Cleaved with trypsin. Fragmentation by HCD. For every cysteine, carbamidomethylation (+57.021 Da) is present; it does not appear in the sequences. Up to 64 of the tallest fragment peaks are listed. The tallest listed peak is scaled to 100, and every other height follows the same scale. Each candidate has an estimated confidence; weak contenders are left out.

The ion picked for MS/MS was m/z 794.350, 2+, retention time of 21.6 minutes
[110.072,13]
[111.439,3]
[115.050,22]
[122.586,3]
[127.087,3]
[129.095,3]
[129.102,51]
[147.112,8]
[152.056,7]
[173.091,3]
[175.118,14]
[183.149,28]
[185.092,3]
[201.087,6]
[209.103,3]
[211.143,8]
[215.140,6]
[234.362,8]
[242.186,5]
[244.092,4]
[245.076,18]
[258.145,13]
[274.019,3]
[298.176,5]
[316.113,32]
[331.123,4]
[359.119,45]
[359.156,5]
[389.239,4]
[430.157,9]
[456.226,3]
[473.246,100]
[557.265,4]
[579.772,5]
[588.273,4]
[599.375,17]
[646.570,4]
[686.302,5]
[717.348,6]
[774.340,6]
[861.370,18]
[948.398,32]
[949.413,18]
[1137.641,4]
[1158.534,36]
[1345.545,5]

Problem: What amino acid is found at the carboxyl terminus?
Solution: R, that is, arginine.

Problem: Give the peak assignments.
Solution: 473.246: y4, 359.119: b3, 1158.534: y11, 948.398: y9, 316.113: int. EDA, 183.149: int. PL-CO, 115.050: b1, 245.076: int. ED, 861.370: y8, 175.118: y1, 430.157: b4, 211.143: int. PL, 774.340: y7, 579.772: y11++, 298.176: int. PLS, 244.092: b2, 331.123: a3, 588.273: y5, 456.226: y4-NH3

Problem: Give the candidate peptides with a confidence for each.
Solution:
- [Carbamyl]-AEDAPLSSGEDPNSR 0.99